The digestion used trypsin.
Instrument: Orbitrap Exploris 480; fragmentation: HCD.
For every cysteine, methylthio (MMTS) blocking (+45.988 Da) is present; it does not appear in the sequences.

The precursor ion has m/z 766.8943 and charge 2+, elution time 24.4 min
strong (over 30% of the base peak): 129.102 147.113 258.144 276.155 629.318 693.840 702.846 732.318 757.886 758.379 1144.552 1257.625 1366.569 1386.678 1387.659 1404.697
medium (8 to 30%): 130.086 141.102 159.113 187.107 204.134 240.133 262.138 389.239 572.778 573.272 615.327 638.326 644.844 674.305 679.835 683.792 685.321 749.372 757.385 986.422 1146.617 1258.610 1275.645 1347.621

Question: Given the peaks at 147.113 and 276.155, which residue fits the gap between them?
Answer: The residue mass of glutamate (E) is 129.043, which matches the gap of 129.042.

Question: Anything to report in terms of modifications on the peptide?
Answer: No, none.

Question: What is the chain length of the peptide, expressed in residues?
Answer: Residues: 12.

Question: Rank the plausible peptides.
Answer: KEETLREEELEK (very high, 99%)

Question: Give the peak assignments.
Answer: 758.38 is p-17^2+, 693.84 is b(11)^2+, 757.89 is p-18^2+, 129.10 is y(1)-18, 147.11 is y(1), 1386.68 is b(11), 1257.63 is b(10), 702.85 is y(11)^2+, 629.32 is b(10)^2+, 276.16 is y(2), 1144.55 is b(9), 1404.70 is y(11), 258.14 is b(2), 1387.66 is y(11)-17, 638.33 is y(10)^2+, 1258.61 is y(10)-17, 240.13 is b(2)-18, 389.24 is y(3), 572.78 is b(9)^2+, 130.09 is y(1)-17, 1275.65 is y(10), 685.32 is b(11)-17^2+

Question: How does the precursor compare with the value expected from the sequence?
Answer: Compared with the calculated m/z (766.8938), the error amounts to +0.7 ppm.